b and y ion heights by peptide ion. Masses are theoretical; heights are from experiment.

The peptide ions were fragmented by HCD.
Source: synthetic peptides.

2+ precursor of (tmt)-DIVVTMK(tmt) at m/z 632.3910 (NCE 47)
345.20|100 "b1"
376.28|17 "y1"
458.28|47 "b2"
507.32|8 "y2"
557.35|31 "b3"
608.36|10 "y3"
656.42|8 "b4"
707.43|5 "y4"
757.47|2 "b5"
806.50|2 "y5"

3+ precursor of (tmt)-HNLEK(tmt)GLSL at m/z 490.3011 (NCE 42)
110.07|7 "imm H"
132.10|22 "y1"
184.12|17 "b1(2+)"
219.13|27 "y2"
241.14|82 "b2(2+)"
297.68|23 "b3(2+)"
362.20|10 "b4(2+)"
367.23|100 "b1"
481.27|84 "b2"
540.83|20 "b5(2+)"
569.34|35 "b6(2+)"
594.36|12 "b3"
625.88|3 "b7(2+)"
723.40|11 "b4"
746.50|6 "y5"
875.54|3 "y6"

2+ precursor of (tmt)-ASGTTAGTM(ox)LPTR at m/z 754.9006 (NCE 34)
175.12|100 "y1"
301.21|66 "b1"
373.22|49 "y3"
388.24|24 "b2"
445.26|26 "b3"
486.30|31 "y4"
546.31|26 "b4"
647.36|49 "b5"
718.39|38 "b6"
775.41|41 "b7"
876.46|61 "b8"
1023.50|11 "b9"
1136.58|5 "b10"
1208.59|8 "y12"

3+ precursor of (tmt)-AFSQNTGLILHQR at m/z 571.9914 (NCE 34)
175.12|32 "y1"
220.62|17 "y3(2+)"
277.16|10 "y4(2+)"
301.21|34 "b1"
303.18|27 "y2"
333.71|6 "y5(2+)"
390.25|2 "y6(2+)"
418.76|2 "y7(2+)"
440.24|60 "y3"
448.28|100 "b2"
469.28|1 "y8(2+)"
535.31|37 "b3"
553.32|84 "y4"
663.37|51 "b4"
666.40|57 "y5"
777.41|27 "b5"
779.49|19 "y6"
836.51|52 "y7"
878.46|7 "b6"
935.48|36 "b7"
937.56|14 "y8"
1048.56|14 "b8"
1051.60|8 "y9"
1161.65|4 "b9"
1274.73|1 "b10"

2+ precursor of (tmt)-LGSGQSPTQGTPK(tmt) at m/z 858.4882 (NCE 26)
343.25|25 "b1"
376.28|5 "y1"
400.28|7 "b2"
473.33|100 "y2"
479.28|2 "y7(2+)"
487.31|10 "b3"
522.80|1 "y8(2+)"
544.33|6 "b4"
574.38|8 "y3"
631.40|22 "y4"
672.39|21 "b5"
687.36|3 "y12(2+)"
759.42|38 "b6"
957.56|30 "y7"
1044.59|11 "y8"
1085.58|11 "b9"
1142.60|5 "b10"
1172.65|2 "y9"
1229.67|4 "y10"
1243.65|30 "b11"
1316.70|3 "y11"
1373.72|10 "y12"

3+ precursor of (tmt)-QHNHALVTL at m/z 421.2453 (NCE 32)
132.10|16 "y1"
233.15|12 "y2"
305.17|3 "b3(2+)"
358.23|2 "b1"
373.70|62 "b4(2+)"
409.22|100 "b5(2+)"
465.76|43 "b6(2+)"
495.29|4 "b2"
515.29|6 "b7(2+)"
609.33|9 "b3"
746.39|2 "b4"
817.43|1 "b5"

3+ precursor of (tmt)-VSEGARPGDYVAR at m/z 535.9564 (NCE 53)
173.12|2 "y3(2+)"
175.12|100 "y1"
246.16|12 "y2"
329.24|36 "b1"
345.22|6 "y3"
415.24|5 "b6(2+)"
416.27|30 "b2"
492.28|2 "b8(2+)"
508.29|43 "y4"
545.31|27 "b3"
549.79|23 "b9(2+)"
602.33|29 "b4"
623.31|3 "y5"
673.37|7 "b5"
680.34|11 "y6"
777.39|14 "y7"